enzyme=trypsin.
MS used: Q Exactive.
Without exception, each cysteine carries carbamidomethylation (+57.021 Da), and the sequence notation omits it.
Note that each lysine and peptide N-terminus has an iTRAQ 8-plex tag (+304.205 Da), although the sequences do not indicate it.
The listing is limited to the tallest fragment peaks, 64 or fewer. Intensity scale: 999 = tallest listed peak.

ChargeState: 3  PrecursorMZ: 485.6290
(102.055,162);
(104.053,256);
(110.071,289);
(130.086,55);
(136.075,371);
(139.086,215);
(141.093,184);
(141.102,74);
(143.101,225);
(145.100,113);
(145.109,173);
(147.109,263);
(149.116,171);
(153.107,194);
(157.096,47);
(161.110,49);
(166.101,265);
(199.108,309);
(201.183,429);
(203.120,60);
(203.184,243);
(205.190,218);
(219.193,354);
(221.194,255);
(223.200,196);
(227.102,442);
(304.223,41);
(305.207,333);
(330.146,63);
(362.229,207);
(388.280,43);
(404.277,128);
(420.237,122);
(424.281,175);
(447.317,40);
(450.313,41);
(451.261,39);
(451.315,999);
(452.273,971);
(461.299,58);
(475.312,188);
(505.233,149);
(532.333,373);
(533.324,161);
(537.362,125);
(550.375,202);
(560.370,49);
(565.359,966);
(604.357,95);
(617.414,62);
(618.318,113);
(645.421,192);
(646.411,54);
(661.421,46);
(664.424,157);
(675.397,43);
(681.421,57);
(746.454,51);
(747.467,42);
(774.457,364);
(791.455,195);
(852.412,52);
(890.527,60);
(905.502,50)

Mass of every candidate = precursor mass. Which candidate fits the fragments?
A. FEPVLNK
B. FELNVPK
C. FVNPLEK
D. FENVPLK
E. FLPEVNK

Answer: E
The b and y ions that match come to 4 for A, 2 for B, 2 for C, 2 for D and 6 for E.

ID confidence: probable
Fragment assignments: 451.315 (y1+) | 664.424 (y3+) | 452.273 (b1+) | 565.359 (b2+) | 791.455 (b4+) | 890.527 (b5+) | 646.411 (y3-H2O+) | 424.281 (a1+) | 537.362 (a2+) | 102.055 (imm E) | 305.207 (intact tag)